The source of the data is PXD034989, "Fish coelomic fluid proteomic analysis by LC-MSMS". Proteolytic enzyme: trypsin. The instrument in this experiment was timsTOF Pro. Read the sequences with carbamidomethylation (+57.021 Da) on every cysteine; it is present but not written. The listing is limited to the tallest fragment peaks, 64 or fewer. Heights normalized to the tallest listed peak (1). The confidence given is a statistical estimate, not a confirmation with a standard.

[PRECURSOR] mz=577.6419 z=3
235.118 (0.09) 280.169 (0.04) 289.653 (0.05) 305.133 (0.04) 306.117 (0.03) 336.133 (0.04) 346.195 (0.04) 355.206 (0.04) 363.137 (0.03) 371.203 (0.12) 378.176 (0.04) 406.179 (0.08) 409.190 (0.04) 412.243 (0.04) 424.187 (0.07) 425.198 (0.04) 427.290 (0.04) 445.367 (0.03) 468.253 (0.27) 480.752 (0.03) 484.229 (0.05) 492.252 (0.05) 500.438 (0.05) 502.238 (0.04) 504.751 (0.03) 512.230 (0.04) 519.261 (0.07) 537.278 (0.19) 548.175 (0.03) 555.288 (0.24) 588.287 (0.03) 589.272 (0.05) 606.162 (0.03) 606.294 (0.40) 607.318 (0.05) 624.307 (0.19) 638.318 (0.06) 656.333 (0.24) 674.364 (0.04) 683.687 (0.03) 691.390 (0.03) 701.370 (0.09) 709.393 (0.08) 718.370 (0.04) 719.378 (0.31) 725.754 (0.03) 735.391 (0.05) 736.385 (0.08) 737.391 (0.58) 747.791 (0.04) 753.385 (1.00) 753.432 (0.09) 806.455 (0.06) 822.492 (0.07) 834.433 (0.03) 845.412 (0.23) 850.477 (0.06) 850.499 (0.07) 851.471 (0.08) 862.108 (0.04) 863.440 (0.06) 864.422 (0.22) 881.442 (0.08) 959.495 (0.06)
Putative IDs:
1. GQHTLSLIQPTSPHSK (prob. 99%)
Elemental formula: C75H123N23O24
Theoretical neutral mass: 1729.9111 Da
Mass error: -4.2 ppm
Bond coverage: 10 of 15
Neutral mass: 1729.904 Da
Matched peaks:
235.118 (0.09)(int(PH)) 280.169 (0.04)(unassigned) 289.653 (0.05)(unassigned) 305.133 (0.04)(b3-H2O+) 306.117 (0.03)(b3-NH3+) 336.133 (0.04)(unassigned) 346.195 (0.04)(unassigned) 355.206 (0.04)(unassigned) 363.137 (0.03)(unassigned) 371.203 (0.12)(y3+) 378.176 (0.04)(unassigned) 406.179 (0.08)(b4-H2O+) 409.190 (0.04)(unassigned) 412.243 (0.04)(unassigned) 424.187 (0.07)(b4+) 425.198 (0.04)(unassigned) 427.290 (0.04)(int(LSLI)) 445.367 (0.03)(unassigned) 468.253 (0.27)(y4+) 480.752 (0.03)(unassigned) 484.229 (0.05)(unassigned) 492.252 (0.05)(unassigned) 500.438 (0.05)(unassigned) 502.238 (0.04)(unassigned) 504.751 (0.03)(unassigned) 512.230 (0.04)(unassigned) 519.261 (0.07)(b5-H2O+) 537.278 (0.19)(b5+) 548.175 (0.03)(unassigned) 555.288 (0.24)(y5+) 588.287 (0.03)(unassigned) 589.272 (0.05)(unassigned) 606.162 (0.03)(unassigned) 606.294 (0.40)(b6-H2O+) 607.318 (0.05)(unassigned) 624.307 (0.19)(b6+) 638.318 (0.06)(y6-H2O+) 656.333 (0.24)(y6+) 674.364 (0.04)(unassigned) 683.687 (0.03)(unassigned) 691.390 (0.03)(unassigned) 701.370 (0.09)(unassigned) 709.393 (0.08)(a7+) 718.370 (0.04)(unassigned) 719.378 (0.31)(b7-H2O+) 725.754 (0.03)(unassigned) 735.391 (0.05)(unassigned) 736.385 (0.08)(unassigned) 737.391 (0.58)(b7+) 747.791 (0.04)(unassigned) 753.385 (1.00)(y7+) 753.432 (0.09)(unassigned) 806.455 (0.06)(unassigned) 822.492 (0.07)(unassigned) 834.433 (0.03)(unassigned) 845.412 (0.23)(unassigned) 850.477 (0.06)(b8+) 850.499 (0.07)(unassigned) 851.471 (0.08)(unassigned) 862.108 (0.04)(unassigned) 863.440 (0.06)(y8-H2O+) 864.422 (0.22)(y8-NH3+) 881.442 (0.08)(y8+) 959.495 (0.06)(unassigned)